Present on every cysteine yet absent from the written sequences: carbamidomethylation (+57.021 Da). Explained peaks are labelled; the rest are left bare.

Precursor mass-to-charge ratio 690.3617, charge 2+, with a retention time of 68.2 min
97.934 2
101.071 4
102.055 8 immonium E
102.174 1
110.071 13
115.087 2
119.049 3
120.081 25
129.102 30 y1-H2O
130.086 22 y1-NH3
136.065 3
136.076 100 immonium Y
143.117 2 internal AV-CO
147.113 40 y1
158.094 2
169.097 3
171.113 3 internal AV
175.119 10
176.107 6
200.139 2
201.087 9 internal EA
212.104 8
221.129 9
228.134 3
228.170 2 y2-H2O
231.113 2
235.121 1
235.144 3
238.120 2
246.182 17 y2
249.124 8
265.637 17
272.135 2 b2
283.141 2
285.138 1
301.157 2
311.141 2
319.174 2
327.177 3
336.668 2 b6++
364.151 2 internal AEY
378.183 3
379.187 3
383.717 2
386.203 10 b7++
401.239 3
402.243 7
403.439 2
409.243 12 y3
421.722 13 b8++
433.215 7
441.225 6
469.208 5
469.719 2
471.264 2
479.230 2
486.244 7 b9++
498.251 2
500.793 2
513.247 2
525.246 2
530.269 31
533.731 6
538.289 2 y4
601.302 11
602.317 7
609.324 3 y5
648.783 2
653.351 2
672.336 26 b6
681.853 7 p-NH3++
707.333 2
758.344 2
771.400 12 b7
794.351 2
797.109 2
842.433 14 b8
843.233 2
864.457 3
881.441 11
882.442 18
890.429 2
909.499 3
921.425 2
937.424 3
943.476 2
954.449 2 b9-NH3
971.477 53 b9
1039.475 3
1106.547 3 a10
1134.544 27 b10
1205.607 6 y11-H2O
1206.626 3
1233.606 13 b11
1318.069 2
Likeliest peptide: RDTVEAVAEYVK 0.99
Mods: none | Molecular formula: C60H98N16O21 | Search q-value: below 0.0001

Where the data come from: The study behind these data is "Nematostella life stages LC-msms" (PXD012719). The sample comes from Nematostella vectensis. Protein digestion was performed with trypsin. Setup: Q Exactive, HCD.